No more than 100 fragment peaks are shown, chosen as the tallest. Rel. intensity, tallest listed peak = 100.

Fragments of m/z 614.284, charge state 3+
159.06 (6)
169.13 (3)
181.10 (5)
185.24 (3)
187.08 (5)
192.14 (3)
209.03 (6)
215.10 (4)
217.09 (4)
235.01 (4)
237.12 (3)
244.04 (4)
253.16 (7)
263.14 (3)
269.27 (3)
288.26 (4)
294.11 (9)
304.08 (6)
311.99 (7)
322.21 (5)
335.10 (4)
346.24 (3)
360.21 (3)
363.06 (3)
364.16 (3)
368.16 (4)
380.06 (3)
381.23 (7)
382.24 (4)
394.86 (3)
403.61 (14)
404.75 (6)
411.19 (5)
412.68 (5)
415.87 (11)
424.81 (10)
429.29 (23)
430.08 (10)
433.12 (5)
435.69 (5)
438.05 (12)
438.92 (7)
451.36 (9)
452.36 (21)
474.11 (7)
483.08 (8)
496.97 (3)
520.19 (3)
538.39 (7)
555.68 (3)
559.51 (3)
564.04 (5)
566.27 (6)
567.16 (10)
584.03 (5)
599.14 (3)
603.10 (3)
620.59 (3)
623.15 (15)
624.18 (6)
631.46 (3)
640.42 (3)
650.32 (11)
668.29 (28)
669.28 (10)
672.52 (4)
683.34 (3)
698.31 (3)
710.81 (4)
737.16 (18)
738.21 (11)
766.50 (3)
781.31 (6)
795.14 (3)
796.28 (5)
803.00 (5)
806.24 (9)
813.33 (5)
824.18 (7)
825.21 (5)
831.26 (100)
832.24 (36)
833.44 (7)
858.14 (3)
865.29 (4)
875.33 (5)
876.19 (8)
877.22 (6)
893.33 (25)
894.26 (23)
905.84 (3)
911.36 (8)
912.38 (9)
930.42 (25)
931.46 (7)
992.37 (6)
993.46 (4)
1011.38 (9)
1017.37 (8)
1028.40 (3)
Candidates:
* HALEDGNSSVYTDASFK	0.99
Monoisotopic mass: 1839.8275 Da
Cleavages seen: 12 of 16
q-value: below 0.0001
Neutral mass: 1839.830 Da
Order not shown by the fragments: H1-A2, L3-D5, F16-K17
Peak annotations: 209.03 [b2] | 294.11 [y2] | 304.08 [b3-H2O] | 381.23 [y3] | 403.61 [b8-H2O++] | 433.12 [b4-H2O] | 452.36 [y4] | 566.27 [b5] | 567.16 [y5] | 623.15 [b6] | 624.18 [b6 M+1] | 650.32 [y6-H2O] | 668.29 [y6] | 669.28 [y6 M+1] | 737.16 [b7] | 738.21 [b7 M+1] | 806.24 [b8-H2O] | 813.33 [y7-H2O] | 824.18 [b8] | 831.26 [y7] | 832.24 [y7 M+1] | 893.33 [b9-H2O] | 911.36 [b9] | 912.38 [y8-H2O] | 930.42 [y8] | 931.46 [y8 M+1] | 1017.37 [y9]

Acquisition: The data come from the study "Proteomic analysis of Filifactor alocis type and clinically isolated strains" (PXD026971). The sample analysed here came from Filifactor alocis. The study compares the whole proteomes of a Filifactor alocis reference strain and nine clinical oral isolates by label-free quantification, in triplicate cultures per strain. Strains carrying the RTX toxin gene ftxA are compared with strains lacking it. Plate-grown cells (FAA, anaerobic, 3 days) suspended in PBS, digested with PreOmics iST kit; nano-LC C18 (EASY-Spray) 110 min gradient, Orbitrap Fusion DDA, HCD ion trap MS/MS; pooled reference sample for Progenesis label-free quantification. The sample: material: cells; medium: fastidious anaerobe agar; time: 3 days; extract: tryptic digest (PreOmics iST). Protease: trypsin. Instrument: Orbitrap Fusion (fragmentation by HCD). Fragment m/z values are accurate only to about 0.5.